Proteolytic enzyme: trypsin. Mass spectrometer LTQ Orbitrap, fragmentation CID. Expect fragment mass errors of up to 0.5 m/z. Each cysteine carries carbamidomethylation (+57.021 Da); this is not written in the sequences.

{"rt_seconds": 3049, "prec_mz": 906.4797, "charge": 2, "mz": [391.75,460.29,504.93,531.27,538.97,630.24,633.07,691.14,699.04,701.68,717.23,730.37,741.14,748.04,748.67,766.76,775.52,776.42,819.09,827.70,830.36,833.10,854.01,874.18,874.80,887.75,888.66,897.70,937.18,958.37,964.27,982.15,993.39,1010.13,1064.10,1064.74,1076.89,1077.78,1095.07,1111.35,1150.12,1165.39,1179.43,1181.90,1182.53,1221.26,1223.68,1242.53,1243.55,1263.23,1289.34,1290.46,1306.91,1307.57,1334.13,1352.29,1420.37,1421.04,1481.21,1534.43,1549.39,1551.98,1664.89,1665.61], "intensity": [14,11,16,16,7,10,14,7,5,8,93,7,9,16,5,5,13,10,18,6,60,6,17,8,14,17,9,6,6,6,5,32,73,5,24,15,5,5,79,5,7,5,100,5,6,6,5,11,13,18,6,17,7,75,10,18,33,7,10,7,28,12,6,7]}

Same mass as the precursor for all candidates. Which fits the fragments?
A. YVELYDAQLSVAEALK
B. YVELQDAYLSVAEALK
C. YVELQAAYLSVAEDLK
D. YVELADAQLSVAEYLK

B
Matched b and y ions: 18 for A, 22 for B, 10 for C and 8 for D.

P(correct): 0.99
Peaks accounted for:
  391.75 b3
  460.29 y4
  504.93 b4
  531.27 y5
  630.24 y6
  633.07 b5
  699.04 y7-H2O
  701.68 y13-H2O²⁺
  717.23 y7
  748.04 b6
  775.52 y14²⁺
  819.09 b7
  830.36 y8
  964.27 b8-H2O
  982.15 b8
  993.39 y9
  1064.10 y10
  1095.07 b9
  1165.39 b10-NH3
  1179.43 y11
  1182.53 b10
  1263.23 b11-H2O
  1289.34 y12-H2O
  1290.46 y12-NH3
  1307.57 y12
  1352.29 b12
  1420.37 y13
  1534.43 b14-H2O
  1549.39 y14
  1665.61 b15